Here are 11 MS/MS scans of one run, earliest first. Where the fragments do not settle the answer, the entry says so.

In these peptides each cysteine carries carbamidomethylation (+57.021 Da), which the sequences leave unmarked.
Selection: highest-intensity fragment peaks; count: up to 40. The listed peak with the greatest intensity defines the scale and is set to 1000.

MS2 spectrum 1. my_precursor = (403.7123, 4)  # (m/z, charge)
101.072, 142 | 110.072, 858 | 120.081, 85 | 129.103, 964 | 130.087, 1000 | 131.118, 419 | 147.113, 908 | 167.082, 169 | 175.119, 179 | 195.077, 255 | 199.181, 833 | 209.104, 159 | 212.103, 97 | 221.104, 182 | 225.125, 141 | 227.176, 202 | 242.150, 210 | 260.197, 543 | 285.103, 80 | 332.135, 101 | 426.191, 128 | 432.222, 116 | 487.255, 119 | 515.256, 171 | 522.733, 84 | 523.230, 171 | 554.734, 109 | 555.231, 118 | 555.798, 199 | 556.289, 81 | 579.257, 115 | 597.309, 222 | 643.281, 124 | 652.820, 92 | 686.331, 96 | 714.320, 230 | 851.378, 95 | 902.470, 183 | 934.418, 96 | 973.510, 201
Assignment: LLQM[Oxidation]HANNREEIK (confidence 0.90)
Fragment ions:
| m/z | ion |
|---|---|
| 101.072 | immonium Q |
| 110.072 | immonium H |
| 129.103 | y1-H2O+ |
| 130.087 | y1-NH3+ |
| 147.113 | y1+ |
| 199.181 | a2+ |
| 209.104 | internal-HA |
| 227.176 | b2+ |
| 242.150 | internal-LQ |
| 260.197 | y2+ |
| 285.103 | internal-M[Oxidation]H |
| 487.255 | y8++ |
| 902.470 | y7+ |
| 973.510 | y8+ |

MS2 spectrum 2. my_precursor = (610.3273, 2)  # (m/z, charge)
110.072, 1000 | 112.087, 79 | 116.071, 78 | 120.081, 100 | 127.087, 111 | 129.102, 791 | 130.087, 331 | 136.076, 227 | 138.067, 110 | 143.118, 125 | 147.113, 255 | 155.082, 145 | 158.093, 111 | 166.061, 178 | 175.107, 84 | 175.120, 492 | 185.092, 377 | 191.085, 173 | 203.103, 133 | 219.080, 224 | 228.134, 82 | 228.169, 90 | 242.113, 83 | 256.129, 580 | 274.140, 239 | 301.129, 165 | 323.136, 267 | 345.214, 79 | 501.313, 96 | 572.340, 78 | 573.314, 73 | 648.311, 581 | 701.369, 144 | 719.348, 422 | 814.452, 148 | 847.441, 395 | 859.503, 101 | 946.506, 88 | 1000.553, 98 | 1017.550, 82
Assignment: TTAVKAPGFGDR (confidence 0.99)
Fragment ions:
| m/z | ion |
|---|---|
| 112.087 | immonium R-NH3 |
| 120.081 | immonium F |
| 127.087 | internal-PG-CO |
| 155.082 | internal-PG |
| 158.093 | y1-NH3+ |
| 175.107 | a2+ |
| 175.120 | y1+ |
| 185.092 | b2-H2O+ |
| 203.103 | b2+ |
| 228.169 | internal-VK |
| 256.129 | b3-H2O+ |
| 274.140 | b3+ |
| 572.340 | b6+ |
| 648.311 | y6+ |
| 719.348 | y7+ |
| 847.441 | y8+ |
| 946.506 | y9+ |
| 1017.550 | y10+ |
Probably co-isolated: M[Oxidation]ASVLQQGNVR (2+), giving b2+ 219.080, y5+ 573.314, y6+ 701.369, y7+ 814.452, y9+ 1000.553

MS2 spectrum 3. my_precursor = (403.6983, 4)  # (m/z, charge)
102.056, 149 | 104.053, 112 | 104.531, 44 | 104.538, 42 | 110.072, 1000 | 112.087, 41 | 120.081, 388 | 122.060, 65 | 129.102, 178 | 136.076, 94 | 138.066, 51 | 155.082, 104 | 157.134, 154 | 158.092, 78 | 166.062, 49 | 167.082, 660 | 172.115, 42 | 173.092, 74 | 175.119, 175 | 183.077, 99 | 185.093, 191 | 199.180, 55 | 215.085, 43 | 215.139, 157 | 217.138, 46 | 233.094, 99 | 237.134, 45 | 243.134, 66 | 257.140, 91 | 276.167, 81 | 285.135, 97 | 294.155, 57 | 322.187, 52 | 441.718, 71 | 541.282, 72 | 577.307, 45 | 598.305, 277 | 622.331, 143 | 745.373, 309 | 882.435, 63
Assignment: EMLEAGVHFGHQTR (confidence 0.90)
Fragment ions:
| m/z | ion |
|---|---|
| 102.056 | a1+ |
| 104.053 | immonium M |
| 110.072 | immonium H |
| 112.087 | immonium R-NH3 |
| 120.081 | immonium F |
| 158.092 | y1-NH3+ |
| 175.119 | y1+ |
| 215.139 | internal-LE-CO |
| 233.094 | a2+ |
| 237.134 | internal-VH |
| 243.134 | internal-LE |
| 257.140 | internal-HF-CO |
| 276.167 | y2+ |
| 285.135 | internal-HF |
| 294.155 | internal-GVH |
| 441.718 | y7++ |
| 541.282 | y4+ |
| 598.305 | y5+ |
| 745.373 | y6+ |
| 882.435 | y7+ |

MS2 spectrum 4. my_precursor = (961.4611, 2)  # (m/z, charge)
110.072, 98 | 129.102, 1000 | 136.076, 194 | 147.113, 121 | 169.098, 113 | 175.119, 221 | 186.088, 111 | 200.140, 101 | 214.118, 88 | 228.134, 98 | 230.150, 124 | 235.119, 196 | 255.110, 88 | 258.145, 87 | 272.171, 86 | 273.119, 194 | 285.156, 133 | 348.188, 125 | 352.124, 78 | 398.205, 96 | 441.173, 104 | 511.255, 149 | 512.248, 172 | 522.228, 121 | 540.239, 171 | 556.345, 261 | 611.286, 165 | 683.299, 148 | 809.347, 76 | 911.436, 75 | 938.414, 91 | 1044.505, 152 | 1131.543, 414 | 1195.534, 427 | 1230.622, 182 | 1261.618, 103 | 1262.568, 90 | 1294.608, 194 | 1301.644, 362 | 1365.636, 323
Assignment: ASNAGGVAVSGLEM[Oxidation]SQNSAR (confidence 0.90)
Fragment ions:
| m/z | ion |
|---|---|
| 175.119 | y1+ |
| 186.088 | internal-AGG |
| 214.118 | internal-GGV |
| 228.134 | internal-GVA |
| 255.110 | b3-H2O+ |
| 258.145 | internal-AVS |
| 273.119 | b3+ |
| 285.156 | internal-AGGV |
| 441.173 | b6-NH3+ |
| 540.239 | b7-NH3+ |
| 611.286 | b8-NH3+ |
| 809.347 | y7+ |
| 1044.505 | y10-CH4SO+ |
| 1131.543 | y11-CH4SO+ |
| 1195.534 | y11+ |
| 1294.608 | y12+ |
| 1301.644 | y13-CH4SO+ |
| 1365.636 | y13+ |

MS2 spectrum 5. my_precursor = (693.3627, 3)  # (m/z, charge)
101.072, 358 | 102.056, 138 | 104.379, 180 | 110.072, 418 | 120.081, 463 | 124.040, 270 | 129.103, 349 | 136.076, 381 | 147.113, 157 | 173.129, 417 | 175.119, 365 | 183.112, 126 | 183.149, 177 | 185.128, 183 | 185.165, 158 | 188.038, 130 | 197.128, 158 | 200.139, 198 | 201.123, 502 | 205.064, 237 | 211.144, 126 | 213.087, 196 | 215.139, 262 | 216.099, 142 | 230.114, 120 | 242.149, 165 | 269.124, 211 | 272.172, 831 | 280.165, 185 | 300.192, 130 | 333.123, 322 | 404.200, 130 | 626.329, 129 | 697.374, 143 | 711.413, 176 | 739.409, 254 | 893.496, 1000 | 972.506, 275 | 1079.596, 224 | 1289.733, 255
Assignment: GM[Oxidation]QVAGTGAPISVPVGHGTLGR (confidence 0.90)
Fragment ions:
| m/z | ion |
|---|---|
| 101.072 | immonium Q |
| 110.072 | immonium H |
| 175.119 | y1+ |
| 205.064 | b2+ |
| 216.099 | internal-GTG |
| 230.114 | internal-AGT |
| 269.124 | b3-CH4SO+ |
| 300.192 | internal-ISV |
| 333.123 | b3+ |
| 697.374 | y7+ |
| 893.496 | y9+ |
| 1079.596 | y11+ |
| 1289.733 | y13+ |

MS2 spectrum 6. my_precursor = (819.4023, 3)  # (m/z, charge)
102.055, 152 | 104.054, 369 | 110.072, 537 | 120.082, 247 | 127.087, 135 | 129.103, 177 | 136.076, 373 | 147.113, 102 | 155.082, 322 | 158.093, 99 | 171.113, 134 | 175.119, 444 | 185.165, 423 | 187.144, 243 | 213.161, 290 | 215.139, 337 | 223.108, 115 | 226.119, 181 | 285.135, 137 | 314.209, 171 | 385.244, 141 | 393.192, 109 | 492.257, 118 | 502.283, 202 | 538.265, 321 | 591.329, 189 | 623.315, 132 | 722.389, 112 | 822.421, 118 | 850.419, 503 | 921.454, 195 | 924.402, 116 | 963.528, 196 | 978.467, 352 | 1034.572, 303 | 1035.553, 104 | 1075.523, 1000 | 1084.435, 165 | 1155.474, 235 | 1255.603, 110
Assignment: LVSGEHVGALAMSEPGAGSDVVSMR (confidence 0.99)
Fragment ions:
| m/z | ion |
|---|---|
| 102.055 | immonium E |
| 104.054 | immonium M |
| 110.072 | immonium H |
| 127.087 | internal-PG-CO |
| 155.082 | internal-PG |
| 158.093 | y1-NH3+ |
| 175.119 | y1+ |
| 185.165 | a2+ |
| 213.161 | b2+ |
| 226.119 | internal-PGA |
| 393.192 | y3+ |
| 492.257 | y4+ |
| 538.265 | y11++ |
| 591.329 | y5+ |
| 623.315 | b6+ |
| 722.389 | b7+ |
| 850.419 | y8+ |
| 921.454 | y9+ |
| 963.528 | b10+ |
| 978.467 | y10+ |
| 1034.572 | b11+ |
| 1075.523 | y11+ |

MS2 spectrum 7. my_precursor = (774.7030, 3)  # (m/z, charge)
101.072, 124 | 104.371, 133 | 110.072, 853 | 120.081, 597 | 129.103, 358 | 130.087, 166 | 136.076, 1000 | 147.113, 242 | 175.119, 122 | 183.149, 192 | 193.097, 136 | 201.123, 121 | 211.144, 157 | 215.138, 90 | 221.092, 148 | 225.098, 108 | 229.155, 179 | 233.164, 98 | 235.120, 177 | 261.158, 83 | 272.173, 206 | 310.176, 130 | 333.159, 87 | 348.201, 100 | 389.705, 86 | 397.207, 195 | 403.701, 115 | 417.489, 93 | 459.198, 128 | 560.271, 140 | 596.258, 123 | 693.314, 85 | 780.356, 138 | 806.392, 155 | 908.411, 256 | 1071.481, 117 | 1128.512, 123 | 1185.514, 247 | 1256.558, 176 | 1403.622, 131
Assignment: LPHSFSHLFAGGYGAGYYSYK (confidence 0.99)
Fragment ions:
| m/z | ion |
|---|---|
| 110.072 | immonium H |
| 120.081 | immonium F |
| 129.103 | y1-H2O+ |
| 130.087 | y1-NH3+ |
| 136.076 | immonium Y |
| 147.113 | y1+ |
| 183.149 | a2+ |
| 193.097 | internal-GY-CO |
| 211.144 | b2+ |
| 221.092 | internal-GY |
| 225.098 | internal-HS |
| 233.164 | internal-LF-CO |
| 235.120 | internal-PH |
| 261.158 | internal-LF |
| 310.176 | y2+ |
| 348.201 | b3+ |
| 397.207 | y3+ |
| 403.701 | b7++ |
| 459.198 | internal-HSFS |
| 560.271 | y4+ |
| 693.314 | y13-H2O++ |
| 780.356 | y6+ |
| 806.392 | b7+ |
| 908.411 | y8+ |
| 1071.481 | y9+ |
| 1128.512 | y10+ |
| 1185.514 | y11+ |
| 1256.558 | y12+ |
| 1403.622 | y13+ |

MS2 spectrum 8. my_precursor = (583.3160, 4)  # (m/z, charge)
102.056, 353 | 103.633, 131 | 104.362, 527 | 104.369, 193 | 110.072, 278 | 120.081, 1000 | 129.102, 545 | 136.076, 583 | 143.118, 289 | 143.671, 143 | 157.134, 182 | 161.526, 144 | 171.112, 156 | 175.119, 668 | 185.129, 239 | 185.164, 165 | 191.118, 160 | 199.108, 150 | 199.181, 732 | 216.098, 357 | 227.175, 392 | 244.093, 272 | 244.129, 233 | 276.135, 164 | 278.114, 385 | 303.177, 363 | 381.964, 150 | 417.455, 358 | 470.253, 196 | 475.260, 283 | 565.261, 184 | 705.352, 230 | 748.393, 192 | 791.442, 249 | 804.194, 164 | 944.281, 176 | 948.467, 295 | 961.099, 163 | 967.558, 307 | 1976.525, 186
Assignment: IINEPTAAALAFGLDKTEKGDR (confidence 0.90)
Fragment ions:
| m/z | ion |
|---|---|
| 102.056 | immonium E |
| 120.081 | immonium F |
| 175.119 | y1+ |
| 199.181 | a2+ |
| 227.175 | b2+ |
| 244.129 | internal-TAA |
| 276.135 | internal-AFG |
| 470.253 | b4+ |
| 475.260 | y4+ |
| 705.352 | y6+ |
| 948.467 | y8+ |

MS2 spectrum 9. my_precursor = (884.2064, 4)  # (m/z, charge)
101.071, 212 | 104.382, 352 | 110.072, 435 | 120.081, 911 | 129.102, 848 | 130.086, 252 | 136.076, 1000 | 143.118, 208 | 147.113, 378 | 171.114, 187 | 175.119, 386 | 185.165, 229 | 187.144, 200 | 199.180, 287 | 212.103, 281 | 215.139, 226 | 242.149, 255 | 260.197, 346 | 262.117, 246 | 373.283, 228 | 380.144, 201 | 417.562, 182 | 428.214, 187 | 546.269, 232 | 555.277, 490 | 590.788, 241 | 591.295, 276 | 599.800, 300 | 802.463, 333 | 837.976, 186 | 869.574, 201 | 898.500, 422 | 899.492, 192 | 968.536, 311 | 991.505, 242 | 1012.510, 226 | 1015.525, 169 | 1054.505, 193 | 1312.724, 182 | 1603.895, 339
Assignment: KLIHDQGM[Oxidation]STAVGDEGGFAPNVASHEAAIQLILK (confidence 0.60); else something else (confidence 0.40)
Fragment ions:
| m/z | ion |
|---|---|
| 101.071 | immonium Q |
| 110.072 | immonium H |
| 120.081 | immonium F |
| 129.102 | y1-H2O+ |
| 130.086 | y1-NH3+ |
| 143.118 | internal-AV-CO |
| 147.113 | y1+ |
| 171.114 | internal-AV |
| 187.144 | y3++ |
| 212.103 | internal-PN |
| 242.149 | internal-IQ |
| 260.197 | y2+ |
| 262.117 | internal-GGF |
| 373.283 | y3+ |
| 555.277 | b10-H2O++ |
| 590.788 | b11-H2O++ |
| 591.295 | b11-NH3++ |
| 599.800 | b11++ |
| 802.463 | y15++ |
| 837.976 | y16++ |
| 869.574 | y8+ |
| 968.536 | y19++ |
| 1054.505 | b31+++ |
| 1603.895 | y15+ |

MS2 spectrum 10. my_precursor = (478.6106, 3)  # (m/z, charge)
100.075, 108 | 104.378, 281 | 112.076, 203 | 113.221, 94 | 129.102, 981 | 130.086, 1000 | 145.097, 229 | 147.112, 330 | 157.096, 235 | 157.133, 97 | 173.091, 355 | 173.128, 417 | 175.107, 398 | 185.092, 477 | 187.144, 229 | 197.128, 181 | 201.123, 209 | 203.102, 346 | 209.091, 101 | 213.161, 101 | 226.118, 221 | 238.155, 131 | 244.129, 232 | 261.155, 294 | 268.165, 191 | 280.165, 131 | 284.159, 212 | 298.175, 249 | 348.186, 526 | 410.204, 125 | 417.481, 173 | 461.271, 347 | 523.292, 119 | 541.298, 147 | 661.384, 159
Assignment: TTLTAAITTVLSNK (confidence 0.90)
Fragment ions:
| m/z | ion |
|---|---|
| 129.102 | y1-H2O+ |
| 130.086 | y1-NH3+ |
| 145.097 | internal-TA-CO |
| 147.112 | y1+ |
| 173.091 | internal-TA |
| 173.128 | internal-TV-CO |
| 175.107 | a2+ |
| 185.092 | b2-H2O+ |
| 201.123 | internal-TV |
| 203.102 | b2+ |
| 213.161 | internal-VL |
| 244.129 | y2-NH3+ |
| 261.155 | y2+ |
| 298.175 | b3-H2O+ |
| 348.186 | y3+ |
| 461.271 | y4+ |
| 541.298 | b6-H2O+ |
| 661.384 | y6+ |

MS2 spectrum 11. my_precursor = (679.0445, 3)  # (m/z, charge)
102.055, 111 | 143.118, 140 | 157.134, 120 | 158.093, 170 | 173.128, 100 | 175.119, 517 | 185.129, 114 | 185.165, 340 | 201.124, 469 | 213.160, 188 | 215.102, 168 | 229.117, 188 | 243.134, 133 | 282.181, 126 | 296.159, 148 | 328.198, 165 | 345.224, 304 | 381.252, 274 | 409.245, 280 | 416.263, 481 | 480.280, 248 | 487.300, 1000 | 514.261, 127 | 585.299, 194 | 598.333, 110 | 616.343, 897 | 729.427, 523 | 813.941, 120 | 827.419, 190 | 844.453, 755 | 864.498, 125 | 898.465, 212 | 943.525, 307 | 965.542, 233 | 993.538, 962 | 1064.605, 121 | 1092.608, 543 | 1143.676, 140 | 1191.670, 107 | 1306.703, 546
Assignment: [Gln->pyro-Glu]-QLALALRDEVVDLEAAGIR (confidence 0.99)
Fragment ions:
| m/z | ion |
|---|---|
| 102.055 | immonium E |
| 157.134 | internal-LA-CO |
| 158.093 | y1-NH3+ |
| 175.119 | y1+ |
| 185.129 | internal-LA |
| 201.124 | internal-EV-CO |
| 215.102 | internal-VD |
| 229.117 | internal-EV |
| 243.134 | internal-LE |
| 296.159 | b3+ |
| 328.198 | y3-NH3+ |
| 345.224 | y3+ |
| 381.252 | a4+ |
| 409.245 | b4+ |
| 416.263 | y4+ |
| 480.280 | b5+ |
| 487.300 | y5+ |
| 514.261 | internal-LRDE |
| 598.333 | y6-H2O+ |
| 616.343 | y6+ |
| 729.427 | y7+ |
| 813.941 | y15++ |
| 827.419 | y8-NH3+ |
| 844.453 | y8+ |
| 864.498 | b8+ |
| 943.525 | y9+ |
| 965.542 | a9+ |
| 993.538 | b9+ |
| 1064.605 | a10+ |
| 1092.608 | b10+ |
| 1191.670 | b11+ |
| 1306.703 | b12+ |

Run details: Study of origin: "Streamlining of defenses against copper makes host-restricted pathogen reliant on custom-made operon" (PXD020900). Organism(s): Bordetella bronchiseptica. Experimental condition: material: cells; medium: Stainer-Scholte medium. The enzyme used for digestion was trypsin. Instrument | Q Exactive.